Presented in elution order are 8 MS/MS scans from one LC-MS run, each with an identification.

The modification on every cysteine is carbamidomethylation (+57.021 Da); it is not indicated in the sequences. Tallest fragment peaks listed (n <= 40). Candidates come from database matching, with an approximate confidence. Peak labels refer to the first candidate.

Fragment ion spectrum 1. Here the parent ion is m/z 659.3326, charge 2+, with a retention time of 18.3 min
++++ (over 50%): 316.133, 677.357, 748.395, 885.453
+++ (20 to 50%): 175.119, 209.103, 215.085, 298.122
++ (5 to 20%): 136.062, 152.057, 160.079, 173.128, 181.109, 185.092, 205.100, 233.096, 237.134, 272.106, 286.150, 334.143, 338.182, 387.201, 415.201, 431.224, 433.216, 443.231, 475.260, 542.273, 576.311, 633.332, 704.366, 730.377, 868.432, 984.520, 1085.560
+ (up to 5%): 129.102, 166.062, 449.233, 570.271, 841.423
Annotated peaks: 175.12 is y1+ +R, 475.26 is y4+ +ATQ, 576.31 is y5+ +T, 677.36 is y6+ +T, 748.40 is y7+ +A, 885.45 is y8+ +H, 443.23 is y8++, 984.52 is y9+ +V, 1085.56 is y10+ +T, 233.10 is b2+ +MT, 334.14 is b3+ +T, 433.22 is b4+ +V, 570.27 is b5+ +H, 286.15 is y2-NH3+, 387.20 is y3-NH3+, 730.38 is y7-H2O+, 868.43 is y8-NH3+, 215.09 is b2-H2O+, 316.13 is b3-H2O+, 415.20 is b4-H2O+, 205.10 is a2+, 542.27 is a5+, 181.11 is int. HA-CO, 209.10 is int. HA, 237.13 is int. VH, 338.18 is int. TVH
Putative peptide: MTTVHATTATQR
Estimated confidence: near certain, 99%
Chemical formula: C53H92N18O19S
Mass error: -0.0 ppm
Organism: Proteus mirabilis

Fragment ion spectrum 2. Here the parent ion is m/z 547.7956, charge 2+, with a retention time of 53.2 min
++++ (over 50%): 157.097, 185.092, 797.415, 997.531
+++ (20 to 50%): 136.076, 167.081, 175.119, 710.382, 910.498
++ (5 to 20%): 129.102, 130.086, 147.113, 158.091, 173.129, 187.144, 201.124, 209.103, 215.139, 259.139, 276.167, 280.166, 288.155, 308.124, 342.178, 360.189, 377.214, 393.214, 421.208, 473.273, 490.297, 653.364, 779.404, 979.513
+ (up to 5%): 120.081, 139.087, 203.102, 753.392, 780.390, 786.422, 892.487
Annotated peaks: 175.12 is y1+ +R, 276.17 is y2+ +T, 377.21 is y3+ +T, 490.30 is y4+ +I, 653.36 is y5+ +Y, 710.38 is y6+ +G, 797.42 is y7+ +S, 910.50 is y8+ +I, 997.53 is y9+ +S, 185.09 is b2+ +PS, 158.09 is y1-NH3+, 259.14 is y2-NH3+, 360.19 is y3-NH3+, 473.27 is y4-NH3+, 779.40 is y7-H2O+, 780.39 is y7-NH3+, 892.49 is y8-H2O+, 979.51 is y9-H2O+, 167.08 is b2-H2O+, 280.17 is b3-H2O+, 157.10 is a2+, 173.13 is int. SI-CO, 187.14 is int. IT-CO, 201.12 is int. SI, 203.10 is int. TT, 215.14 is int. IT, 288.16 is int. SIS, 308.12 is int. SGY, 421.21 is int. ISGY, 136.08 is imm(Y)
Putative peptide: PSISGYITTR
Estimated confidence: near certain, 99%
Chemical formula: C48H79N13O16
Mass error: -0.1 ppm
Organism: Proteus mirabilis

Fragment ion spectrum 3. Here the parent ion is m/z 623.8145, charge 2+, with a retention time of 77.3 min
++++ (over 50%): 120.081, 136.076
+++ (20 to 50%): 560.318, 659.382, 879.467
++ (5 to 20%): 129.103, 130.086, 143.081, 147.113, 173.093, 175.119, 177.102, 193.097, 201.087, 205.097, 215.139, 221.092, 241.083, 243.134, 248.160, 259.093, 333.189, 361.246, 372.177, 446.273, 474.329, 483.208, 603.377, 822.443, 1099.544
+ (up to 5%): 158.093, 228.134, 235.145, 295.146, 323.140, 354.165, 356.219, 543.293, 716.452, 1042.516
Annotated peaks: 175.12 is y1+ +R, 333.19 is y3+ +AS, 446.27 is y4+ +L, 560.32 is y5+ +N, 659.38 is y6+ +V, 822.44 is y7+ +Y, 879.47 is y8+ +G, 1042.52 is y9+ +Y, 1099.54 is y10+ +G, 205.10 is b2+ +FG, 158.09 is y1-NH3+, 543.29 is y5-NH3+, 177.10 is a2+, 193.10 is int. GY-CO, 221.09 is int. GY, 228.13 is int. NL, 120.08 is imm(F), 136.08 is imm(Y)
Putative peptide: FGYGYVNLASR
Estimated confidence: near certain, 99%
Chemical formula: C58H83N15O16
Mass error: +0.2 ppm
Organism: Proteus mirabilis

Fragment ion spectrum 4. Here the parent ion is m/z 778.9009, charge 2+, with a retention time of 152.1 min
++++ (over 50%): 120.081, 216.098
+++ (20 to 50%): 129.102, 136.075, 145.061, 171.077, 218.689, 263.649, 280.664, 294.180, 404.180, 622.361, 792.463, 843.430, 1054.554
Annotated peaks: 294.18 is y2+ +FK, 622.36 is y5+ +SQL, 792.46 is y7+ +GI, 1054.55 is y9+ +FD, 404.18 is b5+, 129.10 is y1-H2O+, 171.08 is b2-H2O+, 145.06 is int. SG, 216.10 is int. SQ, 120.08 is imm(F)
Putative peptide: STSGAVFDGISQLFK
Estimated confidence: very likely, 90%
Chemical formula: C70H109N17O23
Mass error: -0.6 ppm
Organism: Proteus mirabilis

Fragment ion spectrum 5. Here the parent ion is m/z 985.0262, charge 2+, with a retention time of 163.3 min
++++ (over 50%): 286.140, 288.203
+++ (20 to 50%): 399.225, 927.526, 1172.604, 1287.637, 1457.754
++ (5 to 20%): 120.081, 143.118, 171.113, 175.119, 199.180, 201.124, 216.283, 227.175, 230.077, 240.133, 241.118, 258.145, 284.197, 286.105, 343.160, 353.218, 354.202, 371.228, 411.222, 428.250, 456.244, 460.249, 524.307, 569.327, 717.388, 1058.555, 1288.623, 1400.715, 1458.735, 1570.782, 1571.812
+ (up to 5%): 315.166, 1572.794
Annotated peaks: 175.12 is y1+ +R, 288.20 is y2+ +L, 460.25 is y4+ +GD, 717.39 is y7+ +GSL, 927.53 is y9+ +PI, 1058.56 is y10+ +M, 1172.60 is y11+ +N, 1287.64 is y12+ +N(deam), 1400.72 is y13+ +I, 1457.75 is y14+ +G, 286.14 is b3+ +GDL, 399.23 is b4+ +I, 569.33 is b6+ +IG, 258.15 is a3+, 371.23 is a4+, 143.12 is int. IG-CO, 171.11 is int. IG, 199.18 is int. LI-CO, 201.12 is int. SL, 227.18 is int. LI, 230.08 is int. N(deam)N, 284.20 is int. IIG, 315.17 is int. GSLG, 343.16 is int. IN(deam)N
Putative peptide: GDLIIGIN(deam)NMPIGSLGDLR
Estimated confidence: near certain, 98%
Chemical formula: C85H145N23O28S
Mass error: +1.4 ppm
Organism: Proteus mirabilis

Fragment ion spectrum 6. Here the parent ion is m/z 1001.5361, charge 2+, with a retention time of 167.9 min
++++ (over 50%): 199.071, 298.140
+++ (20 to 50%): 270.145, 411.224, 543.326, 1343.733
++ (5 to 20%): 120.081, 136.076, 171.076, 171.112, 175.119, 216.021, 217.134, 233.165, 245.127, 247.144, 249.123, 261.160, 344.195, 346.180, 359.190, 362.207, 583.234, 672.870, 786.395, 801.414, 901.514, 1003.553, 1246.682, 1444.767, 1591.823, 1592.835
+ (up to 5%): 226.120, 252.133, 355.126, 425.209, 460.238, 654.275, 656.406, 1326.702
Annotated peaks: 175.12 is y1+ +R, 543.33 is y5+, 656.41 is y6+ +L, 901.51 is y9+ +SSA, 1246.68 is y12+ +PFT, 1343.73 is y13+ +P, 1444.77 is y14+ +T, 199.07 is b2+ +(+26)-DG, 298.14 is b3+ +V, 411.22 is b4+ +I, 1326.70 is y13-NH3+, 171.08 is a2+, 270.15 is a3+, 171.11 is int. GI, 217.13 is int. PF-CO, 233.17 is int. IF-CO, 245.13 is int. PF, 249.12 is int. FT, 261.16 is int. IF, 344.20 is int. IFT-H2O, 359.19 is int. SSAL, 362.21 is int. IFT, 120.08 is imm(F)
Putative peptide: (+26)-DGVIFTPPFTSSALPGITR
Estimated confidence: very likely, 85%
Mass error: +0.3 ppm
Organism: Proteus mirabilis

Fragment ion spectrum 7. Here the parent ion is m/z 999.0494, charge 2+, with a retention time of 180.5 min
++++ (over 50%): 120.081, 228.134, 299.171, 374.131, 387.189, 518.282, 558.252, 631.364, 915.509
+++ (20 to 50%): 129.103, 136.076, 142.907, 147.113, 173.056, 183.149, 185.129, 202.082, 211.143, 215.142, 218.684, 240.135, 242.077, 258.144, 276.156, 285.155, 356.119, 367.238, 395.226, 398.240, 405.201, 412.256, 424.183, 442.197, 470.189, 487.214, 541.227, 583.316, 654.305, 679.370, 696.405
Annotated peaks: 147.11 is y1+ +K, 276.16 is y2+ +E, 405.20 is y3+ +E, 518.28 is y4+ +I, 631.36 is y5+ +I, 915.51 is y8+ +ANV, 173.06 is b2+ +N(deam)G, 374.13 is b4+ +SN, 487.21 is b5+ +I, 558.25 is b6+ +A, 129.10 is y1-H2O+, 258.14 is y2-H2O+, 387.19 is y3-H2O+, 242.08 is b3-H2O+, 356.12 is b4-H2O+, 470.19 is b5-NH3+, 541.23 is b6-NH3+, 654.31 is b7-NH3+, 185.13 is int. IA, 202.08 is int. SN, 228.13 is int. NI, 285.16 is int. ANV, 299.17 is int. NIA, 398.24 is int. IANV, 412.26 is int. NIAL
Putative peptide: N(deam)GSNIALLNAIANVIIEEK
Estimated confidence: very likely, 95%
Chemical formula: C87H149N23O30
Mass error: +0.1 ppm

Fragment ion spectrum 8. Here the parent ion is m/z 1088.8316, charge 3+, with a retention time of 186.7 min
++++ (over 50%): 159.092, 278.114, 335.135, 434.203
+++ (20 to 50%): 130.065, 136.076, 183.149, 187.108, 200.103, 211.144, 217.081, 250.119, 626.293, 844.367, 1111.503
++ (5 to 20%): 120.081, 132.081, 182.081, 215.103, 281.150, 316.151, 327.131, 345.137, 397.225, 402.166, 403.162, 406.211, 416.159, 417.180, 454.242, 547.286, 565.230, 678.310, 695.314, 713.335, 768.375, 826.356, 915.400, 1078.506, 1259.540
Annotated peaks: 182.08 is y1+ +Y, 281.15 is y2+ +V, 278.11 is b2+ +NY, 335.14 is b3+ +G, 434.20 is b4+ +V, 547.29 is b5+ +I, 1111.50 is b10+, 678.31 is y6-H2O+, 417.18 is b4-NH3+, 250.12 is a2+, 406.21 is a4+, 183.15 is int. LP-CO, 187.11 is int. DV-CO, 200.10 is int. AQ, 211.14 is int. LP, 215.10 is int. DV, 217.08 is int. DT, 316.15 is int. TDV, 327.13 is int. QTD-H2O, 345.14 is int. QTD, 397.23 is int. PLW, 403.16 is int. WTD, 416.16 is int. WGGD, 454.24 is int. PLWG, 626.29 is int. PLWGGD, 136.08 is imm(Y), 159.09 is imm(W)
Putative peptide: NYGVIYDTNAWTDVLPLWGGDSMAQTDVY
Estimated confidence: very likely, 90%
Chemical formula: C148H210N34O48S
Mass error: -0.8 ppm

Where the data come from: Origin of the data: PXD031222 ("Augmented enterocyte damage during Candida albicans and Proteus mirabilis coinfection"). Organisms in this study: Candida albicans and Proteus mirabilis HI4320. The sample: strain: HI4320; medium: KBM cell culture medium; treatment: none (unconditioned medium); time: 5 h. Enzyme used for proteolysis: trypsin. Analysis was carried out on Q Exactive HF.